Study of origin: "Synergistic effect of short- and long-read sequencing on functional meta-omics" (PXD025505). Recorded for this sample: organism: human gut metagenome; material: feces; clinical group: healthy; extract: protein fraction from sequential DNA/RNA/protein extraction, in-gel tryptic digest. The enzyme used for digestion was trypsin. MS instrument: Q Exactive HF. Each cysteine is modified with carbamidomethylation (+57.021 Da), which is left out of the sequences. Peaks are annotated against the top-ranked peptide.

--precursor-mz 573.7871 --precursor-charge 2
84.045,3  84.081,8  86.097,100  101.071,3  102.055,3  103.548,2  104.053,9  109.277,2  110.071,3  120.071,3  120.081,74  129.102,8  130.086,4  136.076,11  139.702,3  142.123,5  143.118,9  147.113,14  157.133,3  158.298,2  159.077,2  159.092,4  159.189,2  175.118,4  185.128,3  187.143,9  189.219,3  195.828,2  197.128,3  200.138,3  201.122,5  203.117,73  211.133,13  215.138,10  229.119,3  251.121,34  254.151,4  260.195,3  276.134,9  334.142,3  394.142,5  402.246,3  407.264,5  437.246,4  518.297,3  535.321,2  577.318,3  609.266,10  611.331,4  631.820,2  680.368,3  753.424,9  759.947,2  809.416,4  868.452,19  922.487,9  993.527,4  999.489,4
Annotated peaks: y1+ +K = 147.113, y2+ +I = 260.195, y3+ +F = 407.264, y4+ +Q = 535.321, y6+ +AF = 753.424, y7+ +D = 868.452, y8+ +M = 999.489, b3+ +FMD = 394.142, y1-H2O+ = 129.102, y1-NH3+ = 130.086, y4-NH3+ = 518.297, a2+ = 251.121, int. FQ = 276.134, imm(Q-NH3) = 84.045, imm(K-NH3) = 84.081, imm(L/I) = 86.097, imm(Q) = 101.071, imm(M) = 104.053, imm(F) = 120.081
What it could be:
* FMDAFQFIK (almost certain, 99%)
Theoretical neutral mass: 1145.5580 Da; Error: +1.5 ppm; Bond coverage: 7 of 8; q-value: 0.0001
Probably mixed in: LVGLLDLALEKDYVR, charge 3, m/z 573.00; its peaks: y1+ = 175.118, y3+ = 437.246, y5+ = 680.368, y6+ = 809.416, y8+ = 993.527